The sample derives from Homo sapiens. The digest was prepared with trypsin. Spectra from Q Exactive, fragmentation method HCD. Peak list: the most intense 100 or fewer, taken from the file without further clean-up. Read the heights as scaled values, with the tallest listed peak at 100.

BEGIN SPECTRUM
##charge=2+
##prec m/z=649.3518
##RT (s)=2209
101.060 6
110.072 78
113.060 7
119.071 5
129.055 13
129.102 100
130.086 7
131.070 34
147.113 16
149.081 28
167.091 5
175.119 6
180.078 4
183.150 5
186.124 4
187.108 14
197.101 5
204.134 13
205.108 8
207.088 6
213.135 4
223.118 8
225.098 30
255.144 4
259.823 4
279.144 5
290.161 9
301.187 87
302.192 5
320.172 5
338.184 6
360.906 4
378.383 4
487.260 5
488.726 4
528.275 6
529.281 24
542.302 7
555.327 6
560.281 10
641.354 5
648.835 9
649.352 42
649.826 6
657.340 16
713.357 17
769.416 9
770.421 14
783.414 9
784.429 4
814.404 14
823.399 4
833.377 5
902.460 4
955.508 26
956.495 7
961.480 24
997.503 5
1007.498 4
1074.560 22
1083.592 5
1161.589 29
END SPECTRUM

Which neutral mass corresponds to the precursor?
Result 1296.689 Da; calc: (m/z − 1.00728) × 2.

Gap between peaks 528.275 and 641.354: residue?
gap=113.079; residue=leucine or isoleucine (L/I); residue mass=113.084

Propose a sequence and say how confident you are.
DVKGQIGAPMPGK
Confidence: 0.99

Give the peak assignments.
y1-18 129.102
y1-17 130.086
y1 147.113
y2-18 186.124
a2 187.108
y2 204.134
y3 301.187
y3+i 302.192
b5 528.275
y5 529.281
y11^2 542.302
b6 641.354
precursor^2 649.352
y7 657.340
b8 769.416
y8 770.421
y10 955.508
b10 997.503
y11 1083.592
Probable second peptide in the scan: HSIFTPETNPR (2+, m/z 649.83): y1 175.119, b2 225.098, b3 338.184, y4 487.260, y6 713.357, y7 814.404, y9 1074.560, y10 1161.589